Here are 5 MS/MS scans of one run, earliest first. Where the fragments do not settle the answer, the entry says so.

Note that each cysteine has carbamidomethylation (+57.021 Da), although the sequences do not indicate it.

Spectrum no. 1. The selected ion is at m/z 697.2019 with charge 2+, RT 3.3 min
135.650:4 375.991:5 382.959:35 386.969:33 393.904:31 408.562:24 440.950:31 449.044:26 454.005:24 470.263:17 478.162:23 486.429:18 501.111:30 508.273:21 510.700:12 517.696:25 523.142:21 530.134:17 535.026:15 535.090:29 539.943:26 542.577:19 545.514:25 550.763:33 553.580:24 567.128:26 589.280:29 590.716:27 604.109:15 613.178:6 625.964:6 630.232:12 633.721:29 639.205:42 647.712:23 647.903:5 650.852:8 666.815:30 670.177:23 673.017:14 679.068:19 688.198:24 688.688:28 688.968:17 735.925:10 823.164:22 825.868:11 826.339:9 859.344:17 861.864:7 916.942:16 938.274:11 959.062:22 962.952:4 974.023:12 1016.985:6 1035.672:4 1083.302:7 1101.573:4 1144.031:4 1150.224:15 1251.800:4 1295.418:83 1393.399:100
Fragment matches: none made
Peptide call: not identified

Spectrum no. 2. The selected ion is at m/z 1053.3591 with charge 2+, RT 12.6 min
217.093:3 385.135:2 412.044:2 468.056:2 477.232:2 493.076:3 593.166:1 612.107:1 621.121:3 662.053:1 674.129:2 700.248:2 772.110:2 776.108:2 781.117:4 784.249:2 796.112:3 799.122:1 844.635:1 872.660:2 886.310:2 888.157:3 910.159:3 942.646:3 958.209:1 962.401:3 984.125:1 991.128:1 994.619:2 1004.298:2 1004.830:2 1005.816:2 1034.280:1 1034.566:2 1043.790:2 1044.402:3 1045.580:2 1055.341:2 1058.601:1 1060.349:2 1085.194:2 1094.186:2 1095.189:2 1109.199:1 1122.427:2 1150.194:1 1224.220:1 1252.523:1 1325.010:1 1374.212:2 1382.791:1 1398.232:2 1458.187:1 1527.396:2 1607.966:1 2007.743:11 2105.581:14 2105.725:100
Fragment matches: none made
Peptide call: no confident match

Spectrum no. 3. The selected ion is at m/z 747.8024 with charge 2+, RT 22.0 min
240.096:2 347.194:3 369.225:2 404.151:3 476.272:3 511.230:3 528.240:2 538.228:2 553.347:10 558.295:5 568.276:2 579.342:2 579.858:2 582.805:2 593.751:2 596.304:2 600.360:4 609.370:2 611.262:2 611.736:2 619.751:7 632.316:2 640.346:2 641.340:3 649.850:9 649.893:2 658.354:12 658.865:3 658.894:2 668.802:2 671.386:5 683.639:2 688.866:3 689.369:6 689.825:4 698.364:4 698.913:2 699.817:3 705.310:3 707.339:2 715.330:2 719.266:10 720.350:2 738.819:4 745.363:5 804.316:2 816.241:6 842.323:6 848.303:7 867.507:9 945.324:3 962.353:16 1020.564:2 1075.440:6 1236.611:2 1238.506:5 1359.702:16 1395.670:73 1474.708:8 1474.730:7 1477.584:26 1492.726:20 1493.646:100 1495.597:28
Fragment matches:
558.295  y4+
Peptide call: CTRDECDTYFK
Confidence: 60%

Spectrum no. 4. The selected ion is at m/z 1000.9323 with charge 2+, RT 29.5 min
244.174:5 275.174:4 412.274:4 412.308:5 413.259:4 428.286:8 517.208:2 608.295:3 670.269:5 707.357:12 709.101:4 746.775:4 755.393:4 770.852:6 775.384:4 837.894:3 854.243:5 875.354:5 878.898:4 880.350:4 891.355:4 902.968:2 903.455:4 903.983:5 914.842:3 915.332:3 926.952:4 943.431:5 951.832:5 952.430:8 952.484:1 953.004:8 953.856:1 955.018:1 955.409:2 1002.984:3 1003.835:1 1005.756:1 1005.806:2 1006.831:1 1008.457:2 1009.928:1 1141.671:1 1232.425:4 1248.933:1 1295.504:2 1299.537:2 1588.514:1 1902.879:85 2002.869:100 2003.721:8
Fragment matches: none made
Peptide call: unknown

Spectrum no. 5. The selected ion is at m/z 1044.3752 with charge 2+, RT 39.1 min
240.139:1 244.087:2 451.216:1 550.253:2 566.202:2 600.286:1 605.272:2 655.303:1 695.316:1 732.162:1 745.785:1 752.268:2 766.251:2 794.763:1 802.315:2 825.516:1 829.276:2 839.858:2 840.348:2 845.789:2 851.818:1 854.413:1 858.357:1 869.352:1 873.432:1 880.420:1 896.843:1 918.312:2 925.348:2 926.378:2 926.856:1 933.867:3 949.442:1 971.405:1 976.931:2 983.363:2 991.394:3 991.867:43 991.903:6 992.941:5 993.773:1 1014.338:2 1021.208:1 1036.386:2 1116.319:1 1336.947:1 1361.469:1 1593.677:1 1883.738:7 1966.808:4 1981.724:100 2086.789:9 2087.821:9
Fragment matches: none made
Peptide call: unidentified

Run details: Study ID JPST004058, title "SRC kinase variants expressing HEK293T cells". The origin of the sample is Homo sapiens. Sample details: strain: HEK293T; material: cell lysate; extract: TiO2 phosphopeptide enrichment. Cleaved with trypsin.